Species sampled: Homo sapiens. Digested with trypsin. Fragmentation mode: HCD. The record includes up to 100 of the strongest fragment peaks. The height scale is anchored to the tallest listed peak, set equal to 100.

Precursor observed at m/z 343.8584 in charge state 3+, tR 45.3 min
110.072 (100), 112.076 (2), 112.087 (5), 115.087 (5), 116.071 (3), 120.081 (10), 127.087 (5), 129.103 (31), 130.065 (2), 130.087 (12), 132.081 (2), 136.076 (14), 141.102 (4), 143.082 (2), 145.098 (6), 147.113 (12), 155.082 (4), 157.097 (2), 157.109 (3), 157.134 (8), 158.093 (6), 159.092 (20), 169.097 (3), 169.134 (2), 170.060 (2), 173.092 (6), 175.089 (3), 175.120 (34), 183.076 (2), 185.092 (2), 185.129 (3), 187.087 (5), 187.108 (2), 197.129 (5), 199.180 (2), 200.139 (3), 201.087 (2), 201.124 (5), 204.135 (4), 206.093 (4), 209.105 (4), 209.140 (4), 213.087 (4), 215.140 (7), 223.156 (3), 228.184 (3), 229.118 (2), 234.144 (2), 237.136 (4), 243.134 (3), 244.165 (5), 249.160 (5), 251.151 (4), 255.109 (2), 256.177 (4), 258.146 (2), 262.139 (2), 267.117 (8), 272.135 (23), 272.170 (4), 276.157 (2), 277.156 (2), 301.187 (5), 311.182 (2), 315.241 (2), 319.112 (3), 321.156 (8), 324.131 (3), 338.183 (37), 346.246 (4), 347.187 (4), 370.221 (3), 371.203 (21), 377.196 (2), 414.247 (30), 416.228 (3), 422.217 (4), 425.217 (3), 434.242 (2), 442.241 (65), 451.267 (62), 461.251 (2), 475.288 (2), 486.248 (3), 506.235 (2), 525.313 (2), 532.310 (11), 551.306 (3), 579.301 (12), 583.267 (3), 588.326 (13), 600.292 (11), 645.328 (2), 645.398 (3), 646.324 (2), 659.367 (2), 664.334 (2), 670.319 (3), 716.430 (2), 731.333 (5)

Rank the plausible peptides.
1. RDVAHLYR (confidence 0.99)

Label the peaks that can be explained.
imm. H at 110.072; b4 at 442.241; y3 at 451.267; y2 at 338.183; y1 at 175.120; a4 at 414.247; b2 at 272.135; b3 at 371.203; imm. Y at 136.076; y4 at 588.326; b5 at 579.301; y2-NH3 at 321.156; y1-NH3 at 158.093; int LY-CO at 249.160; imm. R-NH3 at 112.087; int HL at 251.151; int AH at 209.105; a5 at 551.306; int HL-CO at 223.156; y1-H2O at 157.109; b4-NH3 at 425.217; y3-NH3 at 434.242; y5 at 659.367; b2-NH3 at 255.109; int LY at 277.156